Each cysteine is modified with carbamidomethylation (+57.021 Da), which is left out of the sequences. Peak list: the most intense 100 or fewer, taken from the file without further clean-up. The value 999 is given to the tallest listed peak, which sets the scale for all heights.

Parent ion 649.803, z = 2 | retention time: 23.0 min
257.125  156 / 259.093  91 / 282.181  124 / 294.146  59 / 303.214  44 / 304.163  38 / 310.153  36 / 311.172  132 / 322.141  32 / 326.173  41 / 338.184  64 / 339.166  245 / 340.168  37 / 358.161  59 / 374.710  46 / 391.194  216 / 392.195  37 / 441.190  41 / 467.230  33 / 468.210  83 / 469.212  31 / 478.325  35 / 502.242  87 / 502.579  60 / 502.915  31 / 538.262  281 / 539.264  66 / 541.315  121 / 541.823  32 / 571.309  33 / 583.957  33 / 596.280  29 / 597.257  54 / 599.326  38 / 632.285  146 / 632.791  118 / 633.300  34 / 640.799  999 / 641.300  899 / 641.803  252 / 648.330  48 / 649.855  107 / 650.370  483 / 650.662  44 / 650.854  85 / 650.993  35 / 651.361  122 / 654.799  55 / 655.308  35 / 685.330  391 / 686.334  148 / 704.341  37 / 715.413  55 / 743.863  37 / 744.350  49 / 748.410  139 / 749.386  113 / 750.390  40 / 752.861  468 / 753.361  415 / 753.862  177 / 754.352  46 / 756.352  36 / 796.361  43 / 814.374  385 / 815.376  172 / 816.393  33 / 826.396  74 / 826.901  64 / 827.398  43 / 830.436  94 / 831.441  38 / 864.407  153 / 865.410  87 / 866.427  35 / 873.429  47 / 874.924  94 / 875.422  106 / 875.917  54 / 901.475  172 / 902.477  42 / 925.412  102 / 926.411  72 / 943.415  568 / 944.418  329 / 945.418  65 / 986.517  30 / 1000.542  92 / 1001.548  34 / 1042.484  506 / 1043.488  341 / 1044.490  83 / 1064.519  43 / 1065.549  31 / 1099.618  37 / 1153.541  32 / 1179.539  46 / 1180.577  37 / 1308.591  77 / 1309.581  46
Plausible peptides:
1) QQVEEFFSER (prob. 99%)
Modifications: none | Monoisotopic mass: 1297.5939 Da | Bond coverage: 7 of 9 | Protein: Aminopeptidase (MXAN_7158, Q1CWF2) | Protein positions: 857-866 | Taxon: Myxococcus xanthus | Measured neutral mass: 1297.591 Da
Fragment matches: 304.163: y2 +ER | 391.194: y3 +S | 538.262: y4 +F | 685.330: y5 +F | 814.374: y6 +E | 943.415: y7 +E | 1042.484: y8 +V | 257.125: b2 +QQ | 796.361: y6-H2O | 925.412: y7-H2O | 338.184: b3-H2O | 339.166: b3-NH3 | 467.230: b4-H2O | 468.210: b4-NH3 | 597.257: b5-NH3 | 640.799: parent-H2O++ | 259.093: int EE | 358.161: int VEE | 340.168: b3-NH3 isotope | 392.195: y3 isotope | 469.212: b4-NH3 isotope | 539.264: y4 isotope | 641.300: parent-H2O++ isotope | 641.803: parent-H2O++ 2nd isotope | 686.334: y5 isotope | 815.376: y6 isotope | 926.411: y7-H2O isotope | 944.418: y7 isotope | 945.418: y7 2nd isotope | 1043.488: y8 isotope | 1044.490: y8 2nd isotope

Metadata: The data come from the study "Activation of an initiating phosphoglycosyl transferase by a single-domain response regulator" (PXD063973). The analysed material came from Myxococcus xanthus DK 1622. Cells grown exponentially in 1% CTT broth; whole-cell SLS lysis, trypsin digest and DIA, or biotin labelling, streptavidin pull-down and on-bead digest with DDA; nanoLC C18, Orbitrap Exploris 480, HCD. Conditions of this sample: strain: DK1622 background; material: cells. Protease for the digest: trypsin. For these measurements the instrument was Orbitrap Exploris 480 and fragmentation was done by HCD.